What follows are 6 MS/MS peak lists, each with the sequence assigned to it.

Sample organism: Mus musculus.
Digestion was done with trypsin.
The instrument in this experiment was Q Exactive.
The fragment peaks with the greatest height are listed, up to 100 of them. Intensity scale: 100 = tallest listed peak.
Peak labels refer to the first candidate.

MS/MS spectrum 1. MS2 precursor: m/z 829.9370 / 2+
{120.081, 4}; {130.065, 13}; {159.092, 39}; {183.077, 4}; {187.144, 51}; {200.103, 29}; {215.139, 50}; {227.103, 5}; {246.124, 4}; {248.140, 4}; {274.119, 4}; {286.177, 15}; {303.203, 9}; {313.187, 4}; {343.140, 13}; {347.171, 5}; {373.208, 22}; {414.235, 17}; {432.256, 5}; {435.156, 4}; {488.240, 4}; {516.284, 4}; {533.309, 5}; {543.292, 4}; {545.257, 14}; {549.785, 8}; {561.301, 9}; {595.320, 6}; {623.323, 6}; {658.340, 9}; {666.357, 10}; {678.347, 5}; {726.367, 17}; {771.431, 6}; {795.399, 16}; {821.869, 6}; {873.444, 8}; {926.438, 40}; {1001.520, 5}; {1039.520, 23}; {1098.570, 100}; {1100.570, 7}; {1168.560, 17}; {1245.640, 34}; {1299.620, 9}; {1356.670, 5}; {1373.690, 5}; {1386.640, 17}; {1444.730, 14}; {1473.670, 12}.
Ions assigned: 373.208 -> y3 +PEK, 488.240 -> y4 +D, 545.257 -> y5 +G, 658.340 -> y6 +L, 771.431 -> y7 +L, 1098.570 -> y10 +PET, 549.785 -> y10^2+, 1245.640 -> y11 +F, 623.323 -> y11^2+, 1373.690 -> y12 +Q, 1444.730 -> y13 +A, 215.139 -> b2 +TL, 286.177 -> b3 +A, 414.235 -> b4 +Q, 561.301 -> b5 +F, 1001.520 -> b9, 1356.670 -> y12-NH3, 678.347 -> y12-H2O^2+, 543.292 -> b5-H2O, 187.144 -> a2, 533.309 -> a5, 200.103 -> internal-AQ, 227.103 -> internal-PE, 313.187 -> internal-LAQ, 347.171 -> internal-AQF, 120.081 -> Imm-F
Hits:
1. TLAQFPETLLGDPEK | firm, 99%

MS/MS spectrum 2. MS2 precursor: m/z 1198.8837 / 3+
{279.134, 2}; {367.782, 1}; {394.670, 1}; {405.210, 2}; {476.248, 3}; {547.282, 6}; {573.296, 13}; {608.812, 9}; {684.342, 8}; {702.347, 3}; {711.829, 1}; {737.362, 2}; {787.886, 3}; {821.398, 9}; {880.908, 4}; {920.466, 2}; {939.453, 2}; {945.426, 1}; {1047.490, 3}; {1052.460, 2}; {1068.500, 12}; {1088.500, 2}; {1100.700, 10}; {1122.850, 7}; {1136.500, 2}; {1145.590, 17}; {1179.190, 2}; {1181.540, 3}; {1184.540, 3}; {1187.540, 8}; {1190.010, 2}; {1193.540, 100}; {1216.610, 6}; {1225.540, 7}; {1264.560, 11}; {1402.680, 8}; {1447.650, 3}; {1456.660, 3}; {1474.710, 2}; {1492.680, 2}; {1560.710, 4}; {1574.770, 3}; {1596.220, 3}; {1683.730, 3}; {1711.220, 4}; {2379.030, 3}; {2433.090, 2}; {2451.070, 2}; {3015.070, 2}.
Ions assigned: 405.210 -> y3 +TER, 476.248 -> y4 +A, 547.282 -> y5 +A, 684.342 -> y6 +H, 821.398 -> y7 +H, 920.466 -> y8 +V, 1145.590 -> y10 +PQ, 573.296 -> y10^2+, 1216.610 -> y11 +A, 608.812 -> y11^2+, 1402.680 -> y13 +GE, 737.362 -> y14^2+ +A, 1574.770 -> y15 +T, 787.886 -> y15^2+, 880.908 -> y17^2+ +GE, 945.426 -> y18^2+ +E, 939.453 -> b8, 1068.500 -> b9 +E, 2379.030 -> b22, 1190.010 -> b22^2+, 1225.540 -> b23^2+ +A, 1052.460 -> b19-H2O^2+, 1447.650 -> b27-NH3^2+
Hits:
1. QTPERPTEEPGPQEEEGETAGEAPQVHHAATER | good, 90%

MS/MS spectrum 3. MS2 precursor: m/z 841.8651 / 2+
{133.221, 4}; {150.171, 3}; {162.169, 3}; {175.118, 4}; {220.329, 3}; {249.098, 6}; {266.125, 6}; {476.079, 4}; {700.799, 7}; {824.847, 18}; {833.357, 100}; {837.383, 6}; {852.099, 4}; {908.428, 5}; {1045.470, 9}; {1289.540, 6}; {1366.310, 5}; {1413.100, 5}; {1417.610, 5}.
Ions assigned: 175.118 -> y1 +R, 837.383 -> y7, 908.428 -> y8 +A, 1045.470 -> y9 +H, 1289.540 -> y11 +ED, 1417.610 -> y12 +Q, 266.125 -> b2 +QH, 700.799 -> y12-NH3^2+, 249.098 -> b2-NH3, 833.357 -> prec-NH3^2+
Hits:
1. QHQEDHANEANYAR | good, 90%

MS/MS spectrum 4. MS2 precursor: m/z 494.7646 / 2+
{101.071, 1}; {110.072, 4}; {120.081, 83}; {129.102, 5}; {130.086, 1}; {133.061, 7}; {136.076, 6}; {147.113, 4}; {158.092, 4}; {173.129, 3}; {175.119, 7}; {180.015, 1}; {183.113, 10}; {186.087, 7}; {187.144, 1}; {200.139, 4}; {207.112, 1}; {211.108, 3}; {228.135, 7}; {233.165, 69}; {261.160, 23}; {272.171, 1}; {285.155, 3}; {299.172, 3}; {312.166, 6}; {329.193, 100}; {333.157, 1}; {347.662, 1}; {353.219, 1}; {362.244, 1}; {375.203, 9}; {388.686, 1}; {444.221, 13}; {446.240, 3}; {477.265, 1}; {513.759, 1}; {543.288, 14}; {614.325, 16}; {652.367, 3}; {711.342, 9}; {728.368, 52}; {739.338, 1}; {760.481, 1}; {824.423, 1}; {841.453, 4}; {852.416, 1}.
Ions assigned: 175.119 -> y1 +R, 329.193 -> y3 +PG, 444.221 -> y4 +D, 543.288 -> y5 +V, 614.325 -> y6 +A, 728.368 -> y7 +N, 841.453 -> y8 +L, 261.160 -> b2 +FL, 375.203 -> b3 +N, 446.240 -> b4 +A, 158.092 -> y1-NH3, 312.166 -> y3-NH3, 711.342 -> y7-NH3, 824.423 -> y8-NH3, 233.165 -> a2, 186.087 -> internal-NA, 200.139 -> internal-LN-CO, 228.135 -> internal-LN, 285.155 -> internal-NAV, 299.172 -> internal-LNA, 120.081 -> Imm-F
Hits:
1. FLNAVDPGR | firm, 99%

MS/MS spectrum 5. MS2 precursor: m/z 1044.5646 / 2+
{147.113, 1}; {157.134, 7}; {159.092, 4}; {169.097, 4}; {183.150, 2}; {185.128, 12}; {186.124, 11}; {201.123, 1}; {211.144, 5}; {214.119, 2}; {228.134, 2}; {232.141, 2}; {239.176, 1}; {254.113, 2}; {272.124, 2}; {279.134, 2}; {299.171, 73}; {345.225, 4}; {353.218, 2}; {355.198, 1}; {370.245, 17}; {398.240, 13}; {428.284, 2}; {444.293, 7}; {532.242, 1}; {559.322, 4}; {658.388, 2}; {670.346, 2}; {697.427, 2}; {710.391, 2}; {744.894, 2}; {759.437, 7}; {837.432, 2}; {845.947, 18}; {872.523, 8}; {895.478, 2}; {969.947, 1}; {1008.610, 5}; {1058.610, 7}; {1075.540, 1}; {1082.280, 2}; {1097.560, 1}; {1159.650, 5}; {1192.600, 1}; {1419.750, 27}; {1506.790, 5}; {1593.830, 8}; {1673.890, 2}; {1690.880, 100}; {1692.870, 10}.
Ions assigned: 232.141 -> y2 +GR, 345.225 -> y3 +L, 444.293 -> y4 +V, 559.322 -> y5 +D, 658.388 -> y6 +V, 759.437 -> y7 +T, 872.523 -> y8 +L, 1058.610 -> y9 +W, 1159.650 -> y10 +T, 1419.750 -> y12 +PY, 710.391 -> y12^2+, 1506.790 -> y13 +S, 1593.830 -> y14 +S, 1690.880 -> y15 +P, 845.947 -> y15^2+, 895.478 -> y16^2+ +V, 185.128 -> b2 +AL, 299.171 -> b3 +N, 398.240 -> b4 +V, 744.894 -> y13-H2O^2+, 837.432 -> y15-NH3^2+, 157.134 -> a2, 370.245 -> a4, 186.124 -> internal-NV-CO, 201.123 -> internal-TV, 214.119 -> internal-NV, 228.134 -> internal-LN, 254.113 -> internal-PSS-H2O, 272.124 -> internal-PSS, 532.242 -> internal-PSSPY, 159.092 -> Imm-W
Hits:
1. ALNVPSSPYTWLTVDVLGR | firm, 99%

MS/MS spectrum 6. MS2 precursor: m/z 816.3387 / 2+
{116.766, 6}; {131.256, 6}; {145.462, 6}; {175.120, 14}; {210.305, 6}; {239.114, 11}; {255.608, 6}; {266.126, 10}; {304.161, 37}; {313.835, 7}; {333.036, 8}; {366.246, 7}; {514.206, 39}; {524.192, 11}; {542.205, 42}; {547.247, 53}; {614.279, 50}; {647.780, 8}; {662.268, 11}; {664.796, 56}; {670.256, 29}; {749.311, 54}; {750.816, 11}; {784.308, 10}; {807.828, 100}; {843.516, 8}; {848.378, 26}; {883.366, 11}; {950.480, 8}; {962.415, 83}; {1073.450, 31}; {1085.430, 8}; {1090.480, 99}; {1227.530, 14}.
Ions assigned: 175.120 -> y1 +R, 304.161 -> y2 +E, 547.247 -> y4 +NE, 662.268 -> y5 +D, 749.311 -> y6 +S, 848.378 -> y7 +V, 962.415 -> y8 +N, 1090.480 -> y9 +Q, 1227.530 -> y10 +H, 614.279 -> y10^2+, 664.796 -> y11^2+ +T, 750.816 -> y13^2+ +GD, 542.205 -> b5, 670.256 -> b6 +Q, 784.308 -> b7 +N, 883.366 -> b8 +V, 1085.430 -> b10 +SD, 1073.450 -> y9-NH3, 524.192 -> b5-H2O, 514.206 -> a5, 807.828 -> prec-NH3^2+, 239.114 -> internal-TH, 266.126 -> internal-HQ
Hits:
1. MGDTHQNVSDNEER | firm, 99%